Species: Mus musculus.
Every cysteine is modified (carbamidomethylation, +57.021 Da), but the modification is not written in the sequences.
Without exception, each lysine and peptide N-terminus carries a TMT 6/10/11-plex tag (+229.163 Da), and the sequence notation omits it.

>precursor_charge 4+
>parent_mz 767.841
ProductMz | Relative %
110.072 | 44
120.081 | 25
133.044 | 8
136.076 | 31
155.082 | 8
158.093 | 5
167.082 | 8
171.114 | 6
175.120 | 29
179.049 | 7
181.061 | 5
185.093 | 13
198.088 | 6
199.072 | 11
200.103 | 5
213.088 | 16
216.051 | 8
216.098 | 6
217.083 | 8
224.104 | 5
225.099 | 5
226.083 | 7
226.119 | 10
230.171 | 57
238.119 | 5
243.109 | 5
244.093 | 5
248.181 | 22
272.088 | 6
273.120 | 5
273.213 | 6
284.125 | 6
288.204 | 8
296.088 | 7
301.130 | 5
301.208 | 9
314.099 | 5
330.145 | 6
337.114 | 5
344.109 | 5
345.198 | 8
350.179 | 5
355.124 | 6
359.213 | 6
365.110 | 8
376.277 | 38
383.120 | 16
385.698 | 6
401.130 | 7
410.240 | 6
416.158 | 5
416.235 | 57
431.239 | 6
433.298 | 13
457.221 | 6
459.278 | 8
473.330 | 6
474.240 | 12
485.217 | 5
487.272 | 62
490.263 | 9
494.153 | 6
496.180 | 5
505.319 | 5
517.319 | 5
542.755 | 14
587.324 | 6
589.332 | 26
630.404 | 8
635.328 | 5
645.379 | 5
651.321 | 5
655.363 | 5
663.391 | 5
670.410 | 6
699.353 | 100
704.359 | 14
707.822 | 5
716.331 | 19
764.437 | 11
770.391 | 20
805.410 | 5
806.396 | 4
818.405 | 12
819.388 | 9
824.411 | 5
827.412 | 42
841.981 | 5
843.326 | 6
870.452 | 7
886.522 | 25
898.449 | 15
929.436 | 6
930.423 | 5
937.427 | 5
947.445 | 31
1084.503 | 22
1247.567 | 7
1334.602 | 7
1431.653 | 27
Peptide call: ADAPDAGAQS[Phospho]DSELPSYHQN[Deamidated]DVSLDR
Reliability: 50%
Lower-ranked matches: ADAPDAGAQSDS[Phospho]ELPSYHQ[Deamidated]NDVSLDR (30%); ADAPDAGAQSDS[Phospho]ELPSYHQN[Deamidated]DVSLDR (15%)
Source protein: Golgi-specific brefeldin A-resistance guanine nucleotide exchange factor 1 (Gbf1, Q6DFZ1) | Species: Mus musculus
Ions assigned for the leading candidate: [(110.07, "H immonium"), (136.08, "Y immonium"), (158.09, "y1-NH3"), (167.08, "internal PS-H2O"), (175.12, "y1"), (185.09, "internal PS"), (199.07, "internal SE-H2O"), (200.10, "internal AQ"), (213.09, "internal PD"), (216.10, "internal QN[Deamidated]-CO"), (217.08, "internal SE"), (230.17, "intact tag"), (244.09, "internal QN[Deamidated]"), (273.12, "y2-NH3"), (273.21, "a1"), (284.13, "internal DAP"), (301.13, "internal YH"), (301.21, "b1"), (416.24, "b2"), (459.28, "a3"), (485.22, "internal PSYH"), (487.27, "b3"), (490.26, "y4"), (496.18, "internal HQN[Deamidated]D"), (542.76, "y9++"), (589.33, "y5"), (699.35, "b5"), (704.36, "y6"), (707.82, "y12-NH3++"), (716.33, "y12++"), (770.39, "b6"), (819.39, "y7"), (827.41, "b7"), (870.45, "a8"), (898.45, "b8"), (929.44, "y8-H2O"), (930.42, "y8-NH3"), (947.45, "y8"), (1084.50, "y9"), (1247.57, "y10"), (1334.60, "y11"), (1431.65, "y12")]